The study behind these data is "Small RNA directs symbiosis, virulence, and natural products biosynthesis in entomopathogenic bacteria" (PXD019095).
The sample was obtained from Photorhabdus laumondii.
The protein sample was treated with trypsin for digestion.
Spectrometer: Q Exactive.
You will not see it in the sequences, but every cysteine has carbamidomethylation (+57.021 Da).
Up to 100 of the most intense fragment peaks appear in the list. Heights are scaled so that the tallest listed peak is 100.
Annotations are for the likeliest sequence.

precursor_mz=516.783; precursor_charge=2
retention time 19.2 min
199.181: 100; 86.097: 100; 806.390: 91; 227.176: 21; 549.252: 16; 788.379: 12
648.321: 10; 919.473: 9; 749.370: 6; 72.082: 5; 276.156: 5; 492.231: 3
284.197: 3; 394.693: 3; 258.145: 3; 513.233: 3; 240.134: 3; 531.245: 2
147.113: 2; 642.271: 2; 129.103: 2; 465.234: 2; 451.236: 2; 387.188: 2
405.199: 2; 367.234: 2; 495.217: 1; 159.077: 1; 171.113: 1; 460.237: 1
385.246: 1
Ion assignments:
- 72.082: immonium V
- 86.097: immonium L/I
- 129.103: y1-H2O
- 147.113: y1
- 159.077: internal GT
- 171.113: internal IG
- 199.181: a2
- 227.176: b2
- 258.145: y2-H2O
- 276.156: y2
- 284.197: b3
- 367.234: b4-H2O
- 385.246: b4
- 387.188: y3-H2O
- 394.693: y8-H2O^2
- 405.199: y3
- 451.236: y9-H2O^2
- 460.237: y9^2
- 492.231: y4
- 531.245: y5-H2O
- 549.252: y5
- 648.321: y6
- 749.370: y7
- 788.379: y8-H2O
- 806.390: y8
- 919.473: y9
ID: LIGTVGSEEK
Match probability: 99%
Modifications: none; Elemental formula: C44H77N11O17; Matched intensity: 97%; Backbone bonds with an ion: 9 of 9; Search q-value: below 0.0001; Taxon: Photorhabdus laumondii; Observed mass: 1031.551 Da; Residues whose order the peaks leave open: none